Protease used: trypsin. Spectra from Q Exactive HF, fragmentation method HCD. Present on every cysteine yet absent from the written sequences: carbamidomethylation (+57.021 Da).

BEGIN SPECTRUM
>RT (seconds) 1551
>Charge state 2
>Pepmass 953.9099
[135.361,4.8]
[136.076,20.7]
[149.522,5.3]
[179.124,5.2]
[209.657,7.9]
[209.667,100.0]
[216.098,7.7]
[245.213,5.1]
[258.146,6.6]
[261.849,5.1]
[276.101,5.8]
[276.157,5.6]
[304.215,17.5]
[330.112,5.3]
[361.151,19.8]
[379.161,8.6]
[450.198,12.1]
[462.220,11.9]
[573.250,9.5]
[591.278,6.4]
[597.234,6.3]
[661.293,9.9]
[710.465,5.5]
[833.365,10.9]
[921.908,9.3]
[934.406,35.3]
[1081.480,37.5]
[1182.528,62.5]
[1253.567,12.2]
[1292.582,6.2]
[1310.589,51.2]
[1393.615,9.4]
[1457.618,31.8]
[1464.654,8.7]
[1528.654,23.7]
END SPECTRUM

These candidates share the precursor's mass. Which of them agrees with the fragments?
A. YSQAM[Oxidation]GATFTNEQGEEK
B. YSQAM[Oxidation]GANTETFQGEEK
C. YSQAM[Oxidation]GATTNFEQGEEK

Best fit: A

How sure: 99%
Assigned peaks:
y10	1182.528
y12	1310.589
y9	1081.480
y8	934.406
y13	1457.618
y14	1528.654
Y immonium	136.076
b3-H2O	361.151
y11	1253.567
b4	450.198
y4	462.220
y7	833.365
b7-CH4SO	661.293
y5-NH3	573.250
y13-CH4SO	1393.615
parent-CH4SO++	921.908
y14-CH4SO	1464.654
b3	379.161
internal-SQ	216.098
y2-H2O	258.146
b5	597.234
y12-H2O	1292.582
internal-AM[Oxidation]G	276.101
y2	276.157